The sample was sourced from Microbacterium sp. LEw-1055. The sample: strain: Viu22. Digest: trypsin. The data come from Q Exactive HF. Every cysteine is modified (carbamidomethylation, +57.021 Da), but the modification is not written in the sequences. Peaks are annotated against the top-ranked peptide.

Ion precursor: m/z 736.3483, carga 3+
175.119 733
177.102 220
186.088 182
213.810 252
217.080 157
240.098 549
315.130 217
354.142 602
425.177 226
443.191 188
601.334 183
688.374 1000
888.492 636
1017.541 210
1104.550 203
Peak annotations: 175.119 (y(1)) | 186.088 (internal NA) | 217.080 (internal SE) | 240.098 (b(2)-H2O) | 315.130 (internal NAE) | 354.142 (b(3)-H2O) | 425.177 (b(4)-H2O) | 443.191 (b(4)) | 601.334 (y(5)) | 688.374 (y(6)) | 888.492 (y(8)) | 1017.541 (y(9)) | 1104.550 (y(10))
Ranked matches:
- EQNAEQGFQASESLSANLQR (0.90)
PTMs: none
Chemical formula: C90H143N29O36
Precursor error: -0.9 ppm